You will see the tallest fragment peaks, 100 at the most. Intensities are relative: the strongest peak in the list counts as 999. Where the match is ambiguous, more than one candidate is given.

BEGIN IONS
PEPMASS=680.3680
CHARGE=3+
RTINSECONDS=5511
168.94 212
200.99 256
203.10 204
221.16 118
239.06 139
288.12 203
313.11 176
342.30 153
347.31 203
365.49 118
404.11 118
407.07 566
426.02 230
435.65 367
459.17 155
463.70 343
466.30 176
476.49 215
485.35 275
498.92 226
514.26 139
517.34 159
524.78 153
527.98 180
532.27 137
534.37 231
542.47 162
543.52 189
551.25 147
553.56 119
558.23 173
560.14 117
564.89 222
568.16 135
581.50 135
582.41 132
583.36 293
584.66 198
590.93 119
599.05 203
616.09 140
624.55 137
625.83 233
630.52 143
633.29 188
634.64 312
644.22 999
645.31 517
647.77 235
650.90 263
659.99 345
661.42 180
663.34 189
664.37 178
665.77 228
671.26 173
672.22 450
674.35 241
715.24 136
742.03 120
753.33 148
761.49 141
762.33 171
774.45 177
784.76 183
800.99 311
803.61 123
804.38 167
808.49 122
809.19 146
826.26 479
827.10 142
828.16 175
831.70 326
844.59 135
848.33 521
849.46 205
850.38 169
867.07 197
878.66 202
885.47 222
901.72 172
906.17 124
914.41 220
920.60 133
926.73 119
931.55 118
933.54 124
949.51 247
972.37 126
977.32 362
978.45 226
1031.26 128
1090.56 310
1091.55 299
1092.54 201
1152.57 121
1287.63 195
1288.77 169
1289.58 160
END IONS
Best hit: TVSTPAPVPVIESTEAIEAK - 0.99
Modifications: none
Calculated monoisotopic mass: 2038.0834 Da
Share of listed intensity explained: 22%
Bonds covered: 10 of 19
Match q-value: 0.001
Assignments: 200.99: b2 | 288.12: b3 | 644.22: y12²⁺ | 659.99: y6 | 742.03: y14²⁺ | 753.33: b8 | 761.49: y7 | 826.26: y16²⁺ | 848.33: y8 | 849.46: y8 13C | 949.51: b10 | 977.32: y9 | 978.45: y9 13C | 1090.56: y10

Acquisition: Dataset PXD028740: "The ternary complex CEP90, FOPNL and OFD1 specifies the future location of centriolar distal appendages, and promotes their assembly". Origin (species): Homo sapiens. BioID proximity labelling with FOPNL as bait was used to find proteins near the centrosomal pool of FOPNL in human cells. Centrosome-nucleus complexes from Flp-In HEK293 cells expressing myc-BirA-FOPNL or myc-BirA alone were purified on streptavidin and analysed by label-free LC-MS/MS, with 2 and 3 replicates respectively. Recorded for this sample: strain: HEK293 Flp-In T-REx; material: centrosome-nucleus complexes; extract: streptavidin pull-down (BioID). Digestion was done with trypsin. Note that the data were acquired on Orbitrap Fusion with CID fragmentation. Expect fragment mass errors of up to 0.5 m/z.